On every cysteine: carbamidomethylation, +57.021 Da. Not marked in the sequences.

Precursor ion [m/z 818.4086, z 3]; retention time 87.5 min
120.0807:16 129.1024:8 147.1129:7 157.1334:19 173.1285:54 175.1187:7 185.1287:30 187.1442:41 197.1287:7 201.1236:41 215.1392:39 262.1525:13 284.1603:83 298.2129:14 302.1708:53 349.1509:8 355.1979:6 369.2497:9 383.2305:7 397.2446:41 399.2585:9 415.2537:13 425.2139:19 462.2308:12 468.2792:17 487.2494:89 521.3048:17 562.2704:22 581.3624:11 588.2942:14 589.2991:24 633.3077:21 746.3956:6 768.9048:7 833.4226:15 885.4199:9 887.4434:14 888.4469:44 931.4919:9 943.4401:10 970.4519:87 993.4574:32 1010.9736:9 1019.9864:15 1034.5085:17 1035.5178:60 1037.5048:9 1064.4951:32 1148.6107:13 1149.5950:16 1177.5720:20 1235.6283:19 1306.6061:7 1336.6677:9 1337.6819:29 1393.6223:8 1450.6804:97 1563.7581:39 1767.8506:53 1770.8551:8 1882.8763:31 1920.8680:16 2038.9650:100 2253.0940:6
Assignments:
ion	m/z
y19	2038.9650
y13	1450.6804
y18(2+)	970.4519
b3-H2O	284.1603
a2	173.1285
b3	302.1708
y16	1767.8506
b4-H2O	397.2446
b2	201.1236
IT-CO internal	187.1442
IT internal	215.1392
y14	1563.7581
y9	1064.4951
y8	993.4574
y17	1882.8763
LA internal	185.1287
y10(2+)	589.2991
y4	562.2704
y5	633.3077
y10	1177.5720
y3	425.2139
LA-CO internal	157.1334
Imm-F	120.0807
y19(2+)	1019.9864
y7	833.4226
b4	415.2537
y2	262.1525
y19-H2O(2+)	1010.9736
IT-H2O internal	197.1287
y1	175.1187
y6	746.3956
y21	2253.0940
Suggested sequence: SITIVGN(deam)GFIGSELACSLAHYSR - very likely, 95%
Modified residues: deamidation on N7
Theoretical neutral mass: 2452.2057 Da
Precursor error: -0.7 ppm
Matched intensity: 67%
Bonds covered: 18 of 22
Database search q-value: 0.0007
Residues the ladder does not order: S1-I2, G8-F9, G11-E13

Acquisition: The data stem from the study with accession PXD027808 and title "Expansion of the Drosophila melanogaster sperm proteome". The sample material stems from Drosophila melanogaster. Digested with trypsin. The spectra were recorded on Q Exactive.